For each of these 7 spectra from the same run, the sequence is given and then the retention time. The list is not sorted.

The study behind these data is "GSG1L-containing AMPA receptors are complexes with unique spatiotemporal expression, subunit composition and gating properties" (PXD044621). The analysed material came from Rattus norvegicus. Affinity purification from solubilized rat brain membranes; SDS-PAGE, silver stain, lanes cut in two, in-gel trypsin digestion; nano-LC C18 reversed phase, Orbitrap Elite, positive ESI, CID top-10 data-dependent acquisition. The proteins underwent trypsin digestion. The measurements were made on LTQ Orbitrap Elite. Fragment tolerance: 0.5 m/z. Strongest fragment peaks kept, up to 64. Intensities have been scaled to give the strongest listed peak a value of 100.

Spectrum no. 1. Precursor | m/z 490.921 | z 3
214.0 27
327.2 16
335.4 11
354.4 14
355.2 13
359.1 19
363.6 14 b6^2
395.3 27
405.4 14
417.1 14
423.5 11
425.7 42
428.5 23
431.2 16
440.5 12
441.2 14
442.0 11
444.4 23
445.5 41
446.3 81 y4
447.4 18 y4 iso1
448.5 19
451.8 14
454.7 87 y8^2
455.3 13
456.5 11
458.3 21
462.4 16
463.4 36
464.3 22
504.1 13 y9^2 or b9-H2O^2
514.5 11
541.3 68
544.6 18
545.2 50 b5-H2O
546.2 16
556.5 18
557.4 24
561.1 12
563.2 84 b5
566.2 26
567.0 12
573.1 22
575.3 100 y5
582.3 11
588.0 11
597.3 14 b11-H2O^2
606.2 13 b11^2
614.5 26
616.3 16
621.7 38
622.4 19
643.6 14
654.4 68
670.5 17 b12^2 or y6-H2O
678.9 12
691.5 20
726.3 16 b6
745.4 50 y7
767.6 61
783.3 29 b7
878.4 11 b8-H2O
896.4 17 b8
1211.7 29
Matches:
- EGYNVYGIESVKI (0.99)
RT (min): 60.1

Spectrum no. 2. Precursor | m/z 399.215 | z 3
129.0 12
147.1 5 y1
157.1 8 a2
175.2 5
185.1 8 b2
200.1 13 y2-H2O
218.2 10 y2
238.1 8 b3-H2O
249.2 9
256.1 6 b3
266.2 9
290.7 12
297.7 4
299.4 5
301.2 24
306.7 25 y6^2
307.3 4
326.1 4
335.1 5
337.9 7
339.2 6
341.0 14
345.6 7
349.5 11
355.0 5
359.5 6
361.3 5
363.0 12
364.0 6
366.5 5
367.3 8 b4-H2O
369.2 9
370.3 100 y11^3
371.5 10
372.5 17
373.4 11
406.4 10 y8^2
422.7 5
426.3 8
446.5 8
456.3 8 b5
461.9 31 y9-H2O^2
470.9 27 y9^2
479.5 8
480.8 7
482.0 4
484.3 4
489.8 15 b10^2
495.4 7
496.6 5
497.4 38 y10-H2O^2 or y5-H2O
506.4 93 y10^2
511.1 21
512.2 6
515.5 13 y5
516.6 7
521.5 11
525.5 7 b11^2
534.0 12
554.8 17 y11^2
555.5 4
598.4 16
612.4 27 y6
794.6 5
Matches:
- SPAEAKPPAEAK (0.99)
RT (min): 16.6

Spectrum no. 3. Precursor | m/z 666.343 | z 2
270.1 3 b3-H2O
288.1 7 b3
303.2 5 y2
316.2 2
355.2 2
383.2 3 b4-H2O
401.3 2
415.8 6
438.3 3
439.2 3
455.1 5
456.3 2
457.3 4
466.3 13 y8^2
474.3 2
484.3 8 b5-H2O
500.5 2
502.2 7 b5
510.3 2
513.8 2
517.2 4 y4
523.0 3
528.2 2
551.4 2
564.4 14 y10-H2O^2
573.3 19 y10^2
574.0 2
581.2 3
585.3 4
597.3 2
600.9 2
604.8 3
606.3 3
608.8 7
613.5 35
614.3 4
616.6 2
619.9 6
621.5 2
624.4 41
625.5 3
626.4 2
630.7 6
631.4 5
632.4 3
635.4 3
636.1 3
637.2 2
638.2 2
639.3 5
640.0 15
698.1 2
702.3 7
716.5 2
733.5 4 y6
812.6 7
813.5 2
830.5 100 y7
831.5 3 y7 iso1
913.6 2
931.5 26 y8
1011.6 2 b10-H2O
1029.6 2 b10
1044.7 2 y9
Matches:
- ADTLTPSEVDRK (0.99)
RT (min): 26.9

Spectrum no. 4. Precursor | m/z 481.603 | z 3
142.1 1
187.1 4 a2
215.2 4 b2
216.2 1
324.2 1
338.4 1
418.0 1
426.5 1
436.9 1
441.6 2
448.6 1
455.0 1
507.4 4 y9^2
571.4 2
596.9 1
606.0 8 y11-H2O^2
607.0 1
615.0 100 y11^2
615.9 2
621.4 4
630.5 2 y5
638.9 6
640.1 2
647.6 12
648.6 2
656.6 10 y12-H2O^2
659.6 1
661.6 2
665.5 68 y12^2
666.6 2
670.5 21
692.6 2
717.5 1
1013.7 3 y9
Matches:
- ITSKPQGTNQIQK (0.99)
RT (min): 18.0

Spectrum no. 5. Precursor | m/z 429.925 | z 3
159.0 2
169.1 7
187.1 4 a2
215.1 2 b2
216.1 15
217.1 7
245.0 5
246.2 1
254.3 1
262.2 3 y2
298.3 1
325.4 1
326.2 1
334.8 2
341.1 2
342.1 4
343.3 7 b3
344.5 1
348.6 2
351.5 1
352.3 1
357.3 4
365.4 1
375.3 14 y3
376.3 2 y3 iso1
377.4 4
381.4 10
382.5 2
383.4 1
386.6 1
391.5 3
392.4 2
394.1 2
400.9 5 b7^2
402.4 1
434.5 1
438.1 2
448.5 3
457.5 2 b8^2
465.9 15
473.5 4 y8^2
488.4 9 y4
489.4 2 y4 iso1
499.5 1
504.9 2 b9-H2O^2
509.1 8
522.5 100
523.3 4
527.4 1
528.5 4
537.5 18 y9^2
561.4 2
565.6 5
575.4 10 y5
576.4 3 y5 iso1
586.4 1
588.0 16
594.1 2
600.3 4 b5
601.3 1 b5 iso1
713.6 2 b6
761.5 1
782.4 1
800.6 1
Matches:
- TLKEQLSLLSR (0.99)
RT (min): 47.6

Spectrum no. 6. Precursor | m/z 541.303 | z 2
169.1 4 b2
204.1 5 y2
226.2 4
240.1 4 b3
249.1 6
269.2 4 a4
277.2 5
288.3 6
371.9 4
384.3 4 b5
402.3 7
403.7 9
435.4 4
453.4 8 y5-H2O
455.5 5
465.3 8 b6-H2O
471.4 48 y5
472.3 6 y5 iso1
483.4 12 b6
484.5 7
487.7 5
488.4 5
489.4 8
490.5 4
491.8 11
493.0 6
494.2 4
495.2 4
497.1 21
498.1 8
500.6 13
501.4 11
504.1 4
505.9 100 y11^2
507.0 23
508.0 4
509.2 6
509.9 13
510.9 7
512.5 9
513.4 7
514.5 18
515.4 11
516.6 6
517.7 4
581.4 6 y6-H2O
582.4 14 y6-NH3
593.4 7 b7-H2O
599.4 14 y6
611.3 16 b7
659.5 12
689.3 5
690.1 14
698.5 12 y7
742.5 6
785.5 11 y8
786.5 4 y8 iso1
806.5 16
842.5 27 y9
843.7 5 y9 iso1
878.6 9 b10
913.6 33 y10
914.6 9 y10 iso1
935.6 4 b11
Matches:
- APAGSVQPGLGK (0.99)
RT (min): 25.8

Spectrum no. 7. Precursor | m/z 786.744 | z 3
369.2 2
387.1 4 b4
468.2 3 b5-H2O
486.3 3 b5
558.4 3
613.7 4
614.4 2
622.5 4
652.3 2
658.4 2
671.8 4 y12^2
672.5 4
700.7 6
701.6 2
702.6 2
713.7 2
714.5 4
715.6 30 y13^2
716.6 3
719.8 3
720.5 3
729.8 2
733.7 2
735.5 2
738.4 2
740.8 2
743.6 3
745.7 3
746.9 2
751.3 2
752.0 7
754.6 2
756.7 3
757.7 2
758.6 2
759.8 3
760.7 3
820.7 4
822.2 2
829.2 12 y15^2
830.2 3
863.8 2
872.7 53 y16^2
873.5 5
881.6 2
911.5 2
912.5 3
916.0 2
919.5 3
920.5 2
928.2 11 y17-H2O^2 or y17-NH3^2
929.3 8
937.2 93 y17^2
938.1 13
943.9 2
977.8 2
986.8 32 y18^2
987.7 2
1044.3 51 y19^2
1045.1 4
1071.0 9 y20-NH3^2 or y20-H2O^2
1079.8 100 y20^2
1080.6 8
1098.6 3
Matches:
- SLADVESQVSVQNQEKDALLGK (0.99)
RT (min): 54.5